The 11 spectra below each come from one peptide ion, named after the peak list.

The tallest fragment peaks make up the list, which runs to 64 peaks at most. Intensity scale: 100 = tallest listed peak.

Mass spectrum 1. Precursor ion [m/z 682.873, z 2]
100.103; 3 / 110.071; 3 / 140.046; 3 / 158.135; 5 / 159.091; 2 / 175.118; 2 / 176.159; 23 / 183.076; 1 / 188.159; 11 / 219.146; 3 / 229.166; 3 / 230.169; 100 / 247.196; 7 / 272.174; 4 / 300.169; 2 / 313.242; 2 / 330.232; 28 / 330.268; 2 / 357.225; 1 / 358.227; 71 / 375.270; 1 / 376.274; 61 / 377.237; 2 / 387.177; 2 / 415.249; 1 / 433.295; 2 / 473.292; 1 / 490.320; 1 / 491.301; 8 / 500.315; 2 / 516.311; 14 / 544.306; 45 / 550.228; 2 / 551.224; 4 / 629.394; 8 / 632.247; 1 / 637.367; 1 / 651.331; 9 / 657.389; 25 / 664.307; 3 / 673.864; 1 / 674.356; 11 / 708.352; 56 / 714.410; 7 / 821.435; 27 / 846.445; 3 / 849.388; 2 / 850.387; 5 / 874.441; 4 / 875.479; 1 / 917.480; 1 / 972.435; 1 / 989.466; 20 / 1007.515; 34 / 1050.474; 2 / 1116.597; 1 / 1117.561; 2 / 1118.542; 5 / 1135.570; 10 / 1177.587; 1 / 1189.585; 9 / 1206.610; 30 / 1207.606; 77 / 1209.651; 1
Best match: [TMT6plex]-QWIGC[Carbamidomethyl]DK[TMT6plex]
How sure: firm
Formula: C55[13C]8H99N13[15N]2O16S; From protein: AMP deaminase (NEMVEDRAFT_v1g188407, A7SD62)
Annotated peaks: 159.091 is imm W | 230.169 is whole tag | 272.174 is int. WI-CO | 300.169 is int. WI | 330.232 is a1 | 358.227 is b1 | 376.274 is y1 | 473.292 is y2-H2O | 491.301 is y2 | 516.311 is a2 | 544.306 is b2 | 629.394 is a3 | 651.331 is y3 | 657.389 is b3 | 673.864 is parent-H2O++ | 674.356 is parent-NH3++ | 708.352 is y4 | 714.410 is b4 | 821.435 is y5 | 846.445 is a5 | 874.441 is b5 | 972.435 is b6-NH3 | 989.466 is b6 | 1007.515 is y6

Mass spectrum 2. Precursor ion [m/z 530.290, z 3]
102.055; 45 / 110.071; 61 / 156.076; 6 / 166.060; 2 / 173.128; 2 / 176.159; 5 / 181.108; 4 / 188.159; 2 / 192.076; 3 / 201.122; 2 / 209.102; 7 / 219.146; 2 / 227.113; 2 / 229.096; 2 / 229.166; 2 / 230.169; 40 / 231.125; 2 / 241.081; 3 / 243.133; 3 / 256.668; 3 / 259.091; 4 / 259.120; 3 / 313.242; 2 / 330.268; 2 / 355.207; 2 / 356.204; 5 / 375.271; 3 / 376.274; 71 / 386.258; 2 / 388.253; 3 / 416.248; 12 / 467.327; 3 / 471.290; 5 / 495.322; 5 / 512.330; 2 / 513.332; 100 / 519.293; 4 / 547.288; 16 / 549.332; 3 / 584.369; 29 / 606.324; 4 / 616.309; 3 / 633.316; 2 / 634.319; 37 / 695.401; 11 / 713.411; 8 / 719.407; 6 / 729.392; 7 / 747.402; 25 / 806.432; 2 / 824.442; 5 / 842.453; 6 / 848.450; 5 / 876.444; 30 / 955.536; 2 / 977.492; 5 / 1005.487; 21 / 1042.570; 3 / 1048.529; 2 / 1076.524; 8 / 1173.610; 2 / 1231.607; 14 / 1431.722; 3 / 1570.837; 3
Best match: [TMT6plex]-WMSLEEAHK[TMT6plex]
How sure: firm
Formula: C66[13C]8H115N15[15N]2O19S
Annotated peaks: 102.055 is imm E | 110.071 is imm H | 173.128 is int. SL-CO | 181.108 is int. AH-CO | 201.122 is int. SL | 209.102 is int. AH | 230.169 is whole tag | 241.081 is int. EE-H2O | 243.133 is int. LE | 259.091 is int. EE | 376.274 is y1 | 388.253 is a1 | 416.248 is b1 | 495.322 is y2-H2O | 513.332 is y2 | 519.293 is a2 | 547.288 is b2 | 584.369 is y3 | 606.324 is a3 | 616.309 is b3-H2O | 634.319 is b3 | 695.401 is y4-H2O | 713.411 is y4 | 719.407 is a4 | 729.392 is b4-H2O | 747.402 is b4 | 824.442 is y5-H2O | 842.453 is y5 | 848.450 is a5 | 876.444 is b5 | 955.536 is y6 | 977.492 is a6 | 1005.487 is b6 | 1042.570 is y7 | 1048.529 is a7 | 1076.524 is b7 | 1173.610 is y8

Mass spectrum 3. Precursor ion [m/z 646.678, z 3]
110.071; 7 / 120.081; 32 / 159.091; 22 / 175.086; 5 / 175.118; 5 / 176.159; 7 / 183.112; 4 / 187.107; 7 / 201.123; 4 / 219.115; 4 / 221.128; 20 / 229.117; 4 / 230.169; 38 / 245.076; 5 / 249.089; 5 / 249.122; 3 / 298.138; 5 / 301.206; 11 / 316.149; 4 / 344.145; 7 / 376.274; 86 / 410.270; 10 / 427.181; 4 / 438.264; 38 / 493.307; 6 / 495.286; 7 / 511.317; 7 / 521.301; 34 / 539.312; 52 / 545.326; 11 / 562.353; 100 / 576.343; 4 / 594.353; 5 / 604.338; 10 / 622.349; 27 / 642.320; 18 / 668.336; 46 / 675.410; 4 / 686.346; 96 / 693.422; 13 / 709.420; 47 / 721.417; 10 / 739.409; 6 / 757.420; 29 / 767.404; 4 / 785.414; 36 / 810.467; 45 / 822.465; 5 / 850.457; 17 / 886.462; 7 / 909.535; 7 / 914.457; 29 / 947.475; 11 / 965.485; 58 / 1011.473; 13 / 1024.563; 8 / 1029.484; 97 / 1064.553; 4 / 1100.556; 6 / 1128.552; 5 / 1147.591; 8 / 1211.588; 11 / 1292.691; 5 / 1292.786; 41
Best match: [TMT6plex]-AHTM[Oxidation]VEDVTFWK[TMT6plex]
How sure: firm
Formula: C83[13C]8H138N18[15N]2O24S; From protein: Clathrin heavy chain (NEMVEDRAFT_v1g163153, A7RVC0)
Annotated peaks: 110.071 is imm H | 120.081 is imm F | 159.091 is imm W | 183.112 is int. VT-H2O | 201.123 is int. VT | 221.128 is int. TF-CO | 229.117 is int. VE | 230.169 is whole tag | 245.076 is int. ED | 249.089 is int. TM[Oxidation] | 249.122 is int. TF | 298.138 is int. DVT-H2O | 301.206 is b1 | 316.149 is int. DVT | 344.145 is int. VED | 376.274 is y1 | 410.270 is a2 | 438.264 is b2 | 511.317 is a3 | 521.301 is b3-H2O | 539.312 is b3 | 545.326 is y2-NH3 | 562.353 is y2 | 622.349 is b4-CH4SO | 668.336 is b4-H2O | 686.346 is b4 | 709.420 is y3 | 721.417 is b5-CH4SO | 757.420 is a5 | 767.404 is b5-H2O | 785.414 is b5 | 810.467 is y4 | 850.457 is b6-CH4SO | 886.462 is a6 | 909.535 is y5 | 914.457 is b6 | 965.485 is b7-CH4SO | 1011.473 is b7-H2O | 1024.563 is y6 | 1029.484 is b7 | 1064.553 is b8-CH4SO | 1100.556 is a8 | 1128.552 is b8 | 1211.588 is b9-H2O

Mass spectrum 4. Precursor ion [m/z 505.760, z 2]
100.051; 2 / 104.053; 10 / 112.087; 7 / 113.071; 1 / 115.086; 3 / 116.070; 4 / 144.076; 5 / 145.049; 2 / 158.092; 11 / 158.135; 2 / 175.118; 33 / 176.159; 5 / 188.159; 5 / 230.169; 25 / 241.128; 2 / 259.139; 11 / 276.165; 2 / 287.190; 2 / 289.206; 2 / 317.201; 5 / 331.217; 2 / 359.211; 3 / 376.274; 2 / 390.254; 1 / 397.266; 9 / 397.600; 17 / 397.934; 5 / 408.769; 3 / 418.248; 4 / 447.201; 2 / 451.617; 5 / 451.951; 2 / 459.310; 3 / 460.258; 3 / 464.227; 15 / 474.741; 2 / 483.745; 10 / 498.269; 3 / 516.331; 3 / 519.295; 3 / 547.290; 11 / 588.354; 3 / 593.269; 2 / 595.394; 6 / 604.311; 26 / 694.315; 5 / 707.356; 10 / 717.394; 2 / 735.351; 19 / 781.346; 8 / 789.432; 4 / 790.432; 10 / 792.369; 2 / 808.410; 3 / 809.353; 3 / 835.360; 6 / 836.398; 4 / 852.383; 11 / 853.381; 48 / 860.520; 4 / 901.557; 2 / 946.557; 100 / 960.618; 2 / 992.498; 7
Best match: [TMT6plex]-STEGMTR
How sure: firm
Formula: C37[13C]4H72N11[15N]O15S; From protein: Sodium/potassium-transporting ATPase subunit beta (NEMVEDRAFT_v1g237547, A7SVE8)
Annotated peaks: 104.053 is imm M | 112.087 is imm R-NH3 | 158.092 is y1-NH3 | 175.118 is y1 | 230.169 is whole tag | 259.139 is y2-NH3 | 276.165 is y2 | 289.206 is a1 | 317.201 is b1 | 390.254 is a2 | 418.248 is b2 | 447.201 is y4-NH3 | 464.227 is y4 | 519.295 is a3 | 547.290 is b3 | 593.269 is y5 | 604.311 is b4 | 694.315 is y6 | 707.356 is a5 | 735.351 is b5 | 836.398 is b6

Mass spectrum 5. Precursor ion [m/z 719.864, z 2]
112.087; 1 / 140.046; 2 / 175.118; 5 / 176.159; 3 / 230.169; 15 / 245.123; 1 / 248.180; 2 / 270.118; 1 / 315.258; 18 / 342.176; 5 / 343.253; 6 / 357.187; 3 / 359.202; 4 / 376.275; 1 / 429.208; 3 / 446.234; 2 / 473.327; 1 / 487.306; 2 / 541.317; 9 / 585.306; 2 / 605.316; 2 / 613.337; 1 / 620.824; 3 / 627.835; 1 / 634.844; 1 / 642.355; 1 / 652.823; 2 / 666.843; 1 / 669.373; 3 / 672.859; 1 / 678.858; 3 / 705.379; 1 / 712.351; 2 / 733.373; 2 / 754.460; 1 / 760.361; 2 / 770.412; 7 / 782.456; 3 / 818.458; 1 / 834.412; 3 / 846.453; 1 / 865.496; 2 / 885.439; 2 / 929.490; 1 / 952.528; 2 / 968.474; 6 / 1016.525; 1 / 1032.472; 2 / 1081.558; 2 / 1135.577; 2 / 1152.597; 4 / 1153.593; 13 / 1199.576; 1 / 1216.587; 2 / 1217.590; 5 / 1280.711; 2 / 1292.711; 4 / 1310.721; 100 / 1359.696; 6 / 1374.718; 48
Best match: [TMT6plex]-IM[Oxidation]DQLM[Oxidation]SPSR
How sure: firm
Formula: C56[13C]4H104N15[15N]O20S2; From protein: Metalloendopeptidase (NEMVEDRAFT_v1g172519, A7SNJ4)
Annotated peaks: 112.087 is imm R-NH3 | 175.118 is y1 | 230.169 is whole tag | 245.123 is y2-NH3 | 315.258 is a1 | 342.176 is y3-NH3 | 343.253 is b1 | 359.202 is y3 | 429.208 is y4-NH3 | 446.234 is y4 | 541.317 is b3-CH4SO | 605.316 is b3 | 642.355 is y6-CH4SO | 669.373 is b4-CH4SO | 705.379 is a4 | 733.373 is b4 | 770.412 is y7-CH4SO | 782.456 is b5-CH4SO | 818.458 is a5 | 834.412 is y7 | 846.453 is b5 | 885.439 is y8-CH4SO | 929.490 is b6-CH4SO | 1016.525 is b7-CH4SO | 1032.472 is y9-CH4SO

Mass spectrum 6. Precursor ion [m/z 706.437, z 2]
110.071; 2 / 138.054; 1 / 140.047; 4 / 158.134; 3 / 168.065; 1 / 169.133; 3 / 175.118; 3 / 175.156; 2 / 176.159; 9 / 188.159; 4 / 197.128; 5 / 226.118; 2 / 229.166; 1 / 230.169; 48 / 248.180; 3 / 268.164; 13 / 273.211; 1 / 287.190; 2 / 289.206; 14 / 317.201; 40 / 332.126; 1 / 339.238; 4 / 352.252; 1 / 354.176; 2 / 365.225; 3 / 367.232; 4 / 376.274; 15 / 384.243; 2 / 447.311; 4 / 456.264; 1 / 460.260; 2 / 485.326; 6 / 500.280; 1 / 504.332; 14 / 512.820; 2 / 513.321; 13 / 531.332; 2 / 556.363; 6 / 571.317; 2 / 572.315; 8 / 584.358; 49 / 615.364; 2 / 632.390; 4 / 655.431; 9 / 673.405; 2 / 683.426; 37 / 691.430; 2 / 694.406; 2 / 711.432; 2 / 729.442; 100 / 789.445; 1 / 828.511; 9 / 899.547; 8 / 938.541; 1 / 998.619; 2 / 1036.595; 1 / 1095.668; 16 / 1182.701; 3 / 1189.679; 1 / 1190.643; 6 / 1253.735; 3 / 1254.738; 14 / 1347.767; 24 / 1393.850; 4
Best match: [TMT6plex]-SPVAVPQGAK[TMT6plex]
How sure: firm
Formula: C58[13C]8H112N14[15N]2O17; From protein: Uncharacterized protein (NEMVEDRAFT_v1g160897, A7RNE0)
Annotated peaks: 169.133 is int. PV-CO | 197.128 is int. PV | 226.118 is int. PQ | 230.169 is whole tag | 268.164 is int. PVA | 289.206 is a1 | 317.201 is b1 | 354.176 is int. PQGA | 365.225 is y5++ | 367.232 is int. PVAV | 376.274 is y1 | 447.311 is y2 | 485.326 is a3 | 504.332 is y3 | 513.321 is b3 | 556.363 is a4 | 584.358 is b4 | 615.364 is y4-NH3 | 632.390 is y4 | 655.431 is a5 | 683.426 is b5 | 729.442 is y5 | 828.511 is y6 | 899.547 is y7 | 998.619 is y8 | 1036.595 is b9 | 1095.668 is y9

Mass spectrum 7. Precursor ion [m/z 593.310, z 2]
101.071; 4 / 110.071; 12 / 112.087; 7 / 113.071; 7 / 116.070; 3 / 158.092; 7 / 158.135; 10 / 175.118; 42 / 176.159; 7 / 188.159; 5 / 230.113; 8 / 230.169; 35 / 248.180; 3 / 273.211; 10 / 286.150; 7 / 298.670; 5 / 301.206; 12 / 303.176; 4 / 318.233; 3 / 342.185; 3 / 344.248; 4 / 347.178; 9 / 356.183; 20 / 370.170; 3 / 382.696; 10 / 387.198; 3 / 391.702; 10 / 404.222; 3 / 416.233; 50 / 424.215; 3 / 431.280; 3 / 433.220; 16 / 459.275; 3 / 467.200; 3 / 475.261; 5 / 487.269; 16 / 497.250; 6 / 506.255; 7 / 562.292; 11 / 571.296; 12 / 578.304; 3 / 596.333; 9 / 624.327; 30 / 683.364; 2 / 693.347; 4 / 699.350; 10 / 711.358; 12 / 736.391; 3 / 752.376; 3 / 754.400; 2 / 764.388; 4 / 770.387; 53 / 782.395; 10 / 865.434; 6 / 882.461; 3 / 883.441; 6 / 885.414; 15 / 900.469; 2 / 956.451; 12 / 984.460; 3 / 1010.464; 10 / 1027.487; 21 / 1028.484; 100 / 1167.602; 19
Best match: [TMT6plex]-ADAHSATQR
How sure: firm
Formula: C45[13C]4H81N16[15N]O17; From protein: Talin (NEMVEDRAFT_v1g159935, A7RL15)
Annotated peaks: 101.071 is imm Q | 110.071 is imm H | 112.087 is imm R-NH3 | 158.092 is y1-NH3 | 175.118 is y1 | 230.113 is int. TQ | 230.169 is whole tag | 273.211 is a1 | 286.150 is y2-NH3 | 301.206 is b1 | 303.176 is y2 | 347.178 is b5-H2O++ | 356.183 is b5++ | 382.696 is b6-H2O++ | 387.198 is y3-NH3 | 391.702 is b6++ | 404.222 is y3 | 416.233 is b2 | 433.220 is b7-H2O++ | 459.275 is a3 | 475.261 is y4 | 487.269 is b3 | 497.250 is b8-H2O++ | 506.255 is b8++ | 562.292 is y5 | 596.333 is a4 | 624.327 is b4 | 683.364 is a5 | 693.347 is b5-H2O | 699.350 is y6 | 711.358 is b5 | 752.376 is y7-H2O | 754.400 is a6 | 764.388 is b6-H2O | 770.387 is y7 | 782.395 is b6 | 865.434 is b7-H2O | 883.441 is b7 | 885.414 is y8

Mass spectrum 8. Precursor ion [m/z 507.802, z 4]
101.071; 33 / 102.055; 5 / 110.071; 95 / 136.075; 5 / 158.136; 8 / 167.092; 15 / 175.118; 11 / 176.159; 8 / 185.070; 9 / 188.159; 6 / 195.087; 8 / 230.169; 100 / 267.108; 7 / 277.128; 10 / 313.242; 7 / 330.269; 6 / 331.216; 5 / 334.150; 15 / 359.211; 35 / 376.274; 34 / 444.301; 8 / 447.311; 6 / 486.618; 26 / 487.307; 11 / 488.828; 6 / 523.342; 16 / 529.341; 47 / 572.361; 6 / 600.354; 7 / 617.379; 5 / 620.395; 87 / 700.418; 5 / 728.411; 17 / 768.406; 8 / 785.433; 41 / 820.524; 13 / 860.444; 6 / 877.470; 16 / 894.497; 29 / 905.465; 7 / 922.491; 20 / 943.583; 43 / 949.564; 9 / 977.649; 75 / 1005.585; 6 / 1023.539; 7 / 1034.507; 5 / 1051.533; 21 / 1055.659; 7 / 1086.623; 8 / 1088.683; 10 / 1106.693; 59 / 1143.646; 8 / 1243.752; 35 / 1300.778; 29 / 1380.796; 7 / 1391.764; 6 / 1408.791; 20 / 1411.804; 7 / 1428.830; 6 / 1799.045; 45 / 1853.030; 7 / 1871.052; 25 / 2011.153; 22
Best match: [TMT6plex]-ELQQGHEK[TMT6plex]PFK[TMT6plex]
How sure: firm
Formula: C84[13C]12H153N20[15N]3O24; From protein: alanine transaminase (NEMVEDRAFT_v1g236165, A7T0S1)
Annotated peaks: 101.071 is imm Q | 102.055 is imm E | 110.071 is imm H | 167.092 is int. GH-CO | 195.087 is int. GH | 230.169 is whole tag | 267.108 is int. HE | 331.216 is a1 | 359.211 is b1 | 376.274 is y1 | 444.301 is a2 | 487.307 is int. EK[TMT6plex] | 523.342 is y2 | 572.361 is a3 | 600.354 is b3 | 620.395 is y3 | 700.418 is a4 | 728.411 is b4 | 768.406 is b5-NH3 | 785.433 is b5 | 894.497 is a6 | 905.465 is b6-NH3 | 922.491 is b6 | 977.649 is y4 | 1023.539 is a7 | 1034.507 is b7-NH3 | 1051.533 is b7 | 1088.683 is y5-H2O | 1106.693 is y5 | 1243.752 is y6 | 1300.778 is y7 | 1380.796 is a8 | 1391.764 is b8-NH3 | 1408.791 is b8 | 1411.804 is y8-NH3 | 1428.830 is y8

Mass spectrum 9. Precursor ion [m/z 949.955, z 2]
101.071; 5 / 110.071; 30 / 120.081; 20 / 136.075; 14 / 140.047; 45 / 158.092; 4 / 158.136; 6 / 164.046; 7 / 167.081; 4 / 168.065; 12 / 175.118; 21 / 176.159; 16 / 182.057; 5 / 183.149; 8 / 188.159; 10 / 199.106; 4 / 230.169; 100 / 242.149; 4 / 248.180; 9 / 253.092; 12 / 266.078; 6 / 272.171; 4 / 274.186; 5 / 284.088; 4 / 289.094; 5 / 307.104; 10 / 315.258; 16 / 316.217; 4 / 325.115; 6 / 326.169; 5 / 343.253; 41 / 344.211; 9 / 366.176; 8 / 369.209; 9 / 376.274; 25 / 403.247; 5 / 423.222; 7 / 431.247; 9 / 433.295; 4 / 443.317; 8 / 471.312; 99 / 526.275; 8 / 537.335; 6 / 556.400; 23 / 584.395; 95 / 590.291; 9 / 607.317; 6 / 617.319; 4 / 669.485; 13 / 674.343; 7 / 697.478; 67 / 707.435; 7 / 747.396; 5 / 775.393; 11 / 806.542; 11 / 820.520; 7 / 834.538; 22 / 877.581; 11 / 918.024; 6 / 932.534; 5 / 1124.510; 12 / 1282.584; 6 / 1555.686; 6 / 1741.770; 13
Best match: [TMT6plex]-NSWGTPWGEEGFFR
How sure: good
Formula: C86[13C]4H120N21[15N]O24; From protein: cathepsin X (NEMVEDRAFT_v1g117697, A7SGN5)
Annotated peaks: 120.081 is imm F | 158.092 is y1-NH3 | 175.118 is y1 | 230.169 is whole tag | 316.217 is a1 | 344.211 is b1 | 403.247 is a2 | 431.247 is b2 | 526.275 is y4 | 617.319 is b3 | 674.343 is b4 | 747.396 is a5 | 775.393 is b5 | 1124.510 is y9 | 1282.584 is y11 | 1555.686 is y13

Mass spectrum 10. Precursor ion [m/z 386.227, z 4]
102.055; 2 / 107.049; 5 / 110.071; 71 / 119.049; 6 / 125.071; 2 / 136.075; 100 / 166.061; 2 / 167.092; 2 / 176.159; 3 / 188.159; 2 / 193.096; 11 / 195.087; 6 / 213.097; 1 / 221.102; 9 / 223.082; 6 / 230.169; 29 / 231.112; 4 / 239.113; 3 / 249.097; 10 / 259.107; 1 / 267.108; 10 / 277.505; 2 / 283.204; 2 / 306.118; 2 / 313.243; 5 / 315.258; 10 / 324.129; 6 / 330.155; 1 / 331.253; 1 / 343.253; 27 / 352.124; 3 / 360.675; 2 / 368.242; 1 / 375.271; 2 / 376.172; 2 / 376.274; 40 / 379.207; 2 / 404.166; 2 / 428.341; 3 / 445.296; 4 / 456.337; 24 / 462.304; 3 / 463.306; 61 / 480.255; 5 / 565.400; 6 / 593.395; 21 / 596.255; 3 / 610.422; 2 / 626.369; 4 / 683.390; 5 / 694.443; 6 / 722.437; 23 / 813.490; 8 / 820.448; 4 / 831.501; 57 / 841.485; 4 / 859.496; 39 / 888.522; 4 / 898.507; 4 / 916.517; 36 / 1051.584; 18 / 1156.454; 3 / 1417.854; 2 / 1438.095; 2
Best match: [TMT6plex]-IIHEHGYSK[TMT6plex]
How sure: firm
Formula: C65[13C]8H114N16[15N]2O18; From protein: Uncharacterized protein (NEMVEDRAFT_v1g177378, A7RG04)
Annotated peaks: 102.055 is imm E | 110.071 is imm H | 136.075 is imm Y | 167.092 is int. HG-CO | 195.087 is int. HG | 230.169 is whole tag | 239.113 is int. HE-CO | 249.097 is int. HE-H2O | 267.108 is int. HE | 306.118 is int. EHG-H2O | 315.258 is a1 | 324.129 is int. EHG | 343.253 is b1 | 376.274 is y1 | 404.166 is int. HEH | 428.341 is a2 | 445.296 is y2-H2O | 456.337 is b2 | 463.306 is y2 | 565.400 is a3 | 593.395 is b3 | 626.369 is y3 | 683.390 is y4 | 694.443 is a4 | 722.437 is b4 | 820.448 is y5 | 831.501 is a5 | 841.485 is b5-H2O | 859.496 is b5 | 888.522 is a6 | 898.507 is b6-H2O | 916.517 is b6

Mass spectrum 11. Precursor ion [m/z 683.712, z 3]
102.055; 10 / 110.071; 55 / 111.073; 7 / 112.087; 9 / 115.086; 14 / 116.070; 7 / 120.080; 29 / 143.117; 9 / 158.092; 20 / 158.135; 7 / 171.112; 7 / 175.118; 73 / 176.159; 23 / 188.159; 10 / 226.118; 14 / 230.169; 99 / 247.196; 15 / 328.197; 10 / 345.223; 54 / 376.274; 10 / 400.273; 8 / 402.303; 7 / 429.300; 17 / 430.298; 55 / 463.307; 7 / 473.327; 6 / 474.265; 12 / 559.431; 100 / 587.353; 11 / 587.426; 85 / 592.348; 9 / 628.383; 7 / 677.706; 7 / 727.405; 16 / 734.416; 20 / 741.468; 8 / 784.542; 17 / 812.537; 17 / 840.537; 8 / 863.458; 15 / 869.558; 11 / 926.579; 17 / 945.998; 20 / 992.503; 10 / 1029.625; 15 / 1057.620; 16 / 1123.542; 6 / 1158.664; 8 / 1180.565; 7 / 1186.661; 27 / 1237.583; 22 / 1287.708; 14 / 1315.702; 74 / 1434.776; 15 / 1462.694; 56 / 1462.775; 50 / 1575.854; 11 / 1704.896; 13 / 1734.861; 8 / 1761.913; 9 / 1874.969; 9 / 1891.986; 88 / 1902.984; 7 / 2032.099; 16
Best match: [TMT6plex]-K[TMT6plex]PQGGMEEFIEGLR
How sure: firm
Formula: C85[13C]8H151N21[15N]2O26S; From protein: EF-hand domain-containing protein (NEMVEDRAFT_v1g160631, A7RMQ1)
Annotated peaks: 102.055 is imm E | 112.087 is imm R-NH3 | 120.080 is imm F | 143.117 is int. GL-CO | 158.092 is y1-NH3 | 171.112 is int. GL | 175.118 is y1 | 226.118 is int. PQ | 230.169 is whole tag | 328.197 is y3-NH3 | 345.223 is y3 | 474.265 is y4 | 559.431 is a1 | 587.353 is y5 | 587.426 is b1 | 677.706 is parent-H2O+++ | 734.416 is y6 | 784.542 is a3 | 812.537 is b3 | 863.458 is y7 | 869.558 is b4 | 926.579 is b5 | 992.503 is y8 | 1029.625 is a6 | 1057.620 is b6 | 1123.542 is y9 | 1158.664 is a7 | 1180.565 is y10 | 1186.661 is b7 | 1237.583 is y11 | 1287.708 is a8 | 1315.702 is b8 | 1434.776 is a9 | 1462.694 is y13 | 1462.775 is b9 | 1575.854 is b10 | 1704.896 is b11 | 1761.913 is b12

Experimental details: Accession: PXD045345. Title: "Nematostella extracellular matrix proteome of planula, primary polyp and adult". This one is from Nematostella vectensis. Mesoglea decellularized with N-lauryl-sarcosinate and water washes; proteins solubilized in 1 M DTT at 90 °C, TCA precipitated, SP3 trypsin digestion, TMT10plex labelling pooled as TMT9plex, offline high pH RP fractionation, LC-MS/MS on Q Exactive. The protein sample was treated with trypsin for digestion. The instrument used was Q Exactive.